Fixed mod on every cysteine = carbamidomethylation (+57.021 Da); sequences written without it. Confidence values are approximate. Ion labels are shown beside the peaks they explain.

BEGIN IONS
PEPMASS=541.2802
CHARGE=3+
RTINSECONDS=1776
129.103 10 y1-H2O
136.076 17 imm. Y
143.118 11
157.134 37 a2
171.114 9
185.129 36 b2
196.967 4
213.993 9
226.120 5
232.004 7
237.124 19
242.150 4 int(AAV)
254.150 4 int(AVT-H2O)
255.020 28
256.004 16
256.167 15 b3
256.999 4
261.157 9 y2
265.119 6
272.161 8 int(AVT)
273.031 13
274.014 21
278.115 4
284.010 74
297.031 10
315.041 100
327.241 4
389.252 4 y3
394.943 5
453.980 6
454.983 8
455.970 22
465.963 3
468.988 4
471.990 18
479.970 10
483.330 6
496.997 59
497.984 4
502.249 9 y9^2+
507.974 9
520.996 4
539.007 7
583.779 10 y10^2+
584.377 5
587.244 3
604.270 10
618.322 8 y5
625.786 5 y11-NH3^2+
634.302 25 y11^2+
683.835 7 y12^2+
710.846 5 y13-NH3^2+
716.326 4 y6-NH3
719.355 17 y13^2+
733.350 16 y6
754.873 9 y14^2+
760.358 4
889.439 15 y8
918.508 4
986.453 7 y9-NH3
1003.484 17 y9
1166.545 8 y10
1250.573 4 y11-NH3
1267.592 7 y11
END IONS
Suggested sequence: LAAVTYNGVDNN[Deamidated]KNK - moderate; or LAAVTYNGVDN[Deamidated]NKNK - very weak
Same sequence; the site is what is uncertain.
Protein match: Septin-7 (SEPTIN7, Q16181) | Location: 314-328 | Observed mass: 1620.819 Da

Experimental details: Sample from Homo sapiens. Protease: trypsin. Fragmentation used: HCD.